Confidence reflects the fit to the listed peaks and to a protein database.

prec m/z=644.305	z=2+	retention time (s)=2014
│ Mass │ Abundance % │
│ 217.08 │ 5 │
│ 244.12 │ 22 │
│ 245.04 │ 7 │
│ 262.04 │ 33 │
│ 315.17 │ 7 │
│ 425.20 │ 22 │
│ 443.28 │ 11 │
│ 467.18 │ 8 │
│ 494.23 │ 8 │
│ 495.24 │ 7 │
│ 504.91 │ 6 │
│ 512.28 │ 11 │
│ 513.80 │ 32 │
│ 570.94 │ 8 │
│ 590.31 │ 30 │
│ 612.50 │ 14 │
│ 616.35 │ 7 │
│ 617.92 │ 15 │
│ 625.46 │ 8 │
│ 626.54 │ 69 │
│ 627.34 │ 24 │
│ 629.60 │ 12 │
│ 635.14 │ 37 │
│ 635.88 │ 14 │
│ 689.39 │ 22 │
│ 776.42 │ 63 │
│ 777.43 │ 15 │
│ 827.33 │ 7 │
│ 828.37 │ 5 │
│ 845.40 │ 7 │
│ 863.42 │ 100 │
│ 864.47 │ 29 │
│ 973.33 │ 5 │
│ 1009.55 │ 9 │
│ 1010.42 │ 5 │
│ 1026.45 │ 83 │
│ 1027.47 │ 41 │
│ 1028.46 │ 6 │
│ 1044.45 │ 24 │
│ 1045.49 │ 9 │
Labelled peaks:
315.17,y3 +APK
443.28,y4 +Q
590.31,y5 +M(+15.99)
689.39,y6 +V
776.42,y7 +S
863.42,y8 +S
1026.45,y9 +Y
513.80,y9++
570.94,y10++ +N
262.04,b2 +FN
425.20,b3 +Y
512.28,b4 +S
973.33,b8
1044.45,b9 +A
1009.55,y9-NH3
504.91,y9-H2O++
494.23,b4-H2O
827.33,b7-H2O
244.12,b2-H2O or y2
635.14,parent-H2O++
777.43,y7 isotope
864.47,y8 isotope
1010.42,y9-NH3 isotope
1027.47,y9 isotope
1045.49,b9 isotope
Leading candidate: FNYSSVM(+15.99)QAPK
Assignment confidence: very strong
Chemical formula: C57H86N14O18S
Monoisotopic mass: 1286.5965 Da
Matched intensity: 75%
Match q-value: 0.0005
Residues the ladder does not order: P10-K11

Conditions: Cleavage enzyme: trypsin. Data were collected with CID fragmentation on LTQ Orbitrap Velos. Low-resolution MS/MS; allow 0.5 m/z on fragment masses.